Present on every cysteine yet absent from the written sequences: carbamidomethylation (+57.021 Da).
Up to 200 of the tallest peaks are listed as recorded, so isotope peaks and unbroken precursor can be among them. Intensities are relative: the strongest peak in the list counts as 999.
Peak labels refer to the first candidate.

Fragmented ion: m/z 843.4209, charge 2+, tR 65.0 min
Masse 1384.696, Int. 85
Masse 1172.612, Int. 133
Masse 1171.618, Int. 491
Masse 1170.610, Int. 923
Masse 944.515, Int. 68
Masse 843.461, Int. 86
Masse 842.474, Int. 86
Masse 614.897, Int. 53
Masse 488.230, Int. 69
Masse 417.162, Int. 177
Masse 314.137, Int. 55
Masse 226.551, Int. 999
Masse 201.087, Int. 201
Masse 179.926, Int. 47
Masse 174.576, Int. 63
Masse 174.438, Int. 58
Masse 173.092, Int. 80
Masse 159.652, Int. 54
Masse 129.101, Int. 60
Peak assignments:
173.09,a2
201.09,b2
314.14,internal PES
417.16,b4
944.52,y9
1170.61,y11
1171.62,y11+i
1172.61,y11+2i
1384.70,y13
Ranking:
1) AETDVPESAAELIGQR (0.90)
PTMs: none
Formula: C70H116N20O28
Bond coverage: 5 of 15
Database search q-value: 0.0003
Precursor neutral mass: 1684.827 Da

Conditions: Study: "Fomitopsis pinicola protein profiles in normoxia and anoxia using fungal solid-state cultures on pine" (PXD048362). Organism(s): Fomitopsis pinicola. The proteins had been digested by trypsin. Spectra were acquired on Orbitrap Exploris 480.